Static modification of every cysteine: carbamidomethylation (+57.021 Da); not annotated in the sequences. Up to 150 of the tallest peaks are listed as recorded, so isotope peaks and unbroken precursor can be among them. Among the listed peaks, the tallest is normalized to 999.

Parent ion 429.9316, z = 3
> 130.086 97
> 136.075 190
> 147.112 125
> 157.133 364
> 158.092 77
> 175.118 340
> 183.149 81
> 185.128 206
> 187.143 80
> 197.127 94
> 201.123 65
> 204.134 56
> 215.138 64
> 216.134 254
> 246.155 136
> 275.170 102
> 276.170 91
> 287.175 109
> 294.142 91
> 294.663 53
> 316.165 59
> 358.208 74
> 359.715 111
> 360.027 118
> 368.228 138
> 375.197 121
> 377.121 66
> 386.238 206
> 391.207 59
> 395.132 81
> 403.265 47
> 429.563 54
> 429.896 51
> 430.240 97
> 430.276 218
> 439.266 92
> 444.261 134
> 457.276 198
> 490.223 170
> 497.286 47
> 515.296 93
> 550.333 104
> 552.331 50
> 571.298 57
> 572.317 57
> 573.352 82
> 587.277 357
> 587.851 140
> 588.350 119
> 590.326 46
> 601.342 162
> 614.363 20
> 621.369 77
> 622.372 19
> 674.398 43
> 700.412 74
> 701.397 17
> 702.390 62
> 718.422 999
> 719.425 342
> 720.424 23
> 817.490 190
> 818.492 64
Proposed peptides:
#1 IAASKVPAFKAGK	99%
PTMs: none; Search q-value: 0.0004
Identified fragments: 130.086 (y1-NH3) | 147.112 (y1) | 157.133 (a2) | 185.128 (b2) | 197.127 (int. VP) | 204.134 (y2) | 216.134 (int. SK) | 275.170 (y3) | 276.170 (int. FK) | 316.165 (int. PAF) | 358.208 (int. AASK) | 359.715 (y7^2) | 386.238 (y4-NH3) | 403.265 (y4) | 444.261 (int. PAFK) | 515.296 (int. PAFKA) | 550.333 (y5) | 552.331 (y11^2) | 572.317 (int. PAFKAG) | 587.851 (y12^2) | 588.350 (y12^2 13C) | 621.369 (y6) | 622.372 (y6 13C) | 701.397 (y7-NH3) | 718.422 (y7) | 719.425 (y7 13C) | 720.424 (y7 13C2) | 817.490 (y8) | 818.492 (y8 13C)

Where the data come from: Peptides were produced with trypsin as the protease. Acquired on Q Exactive.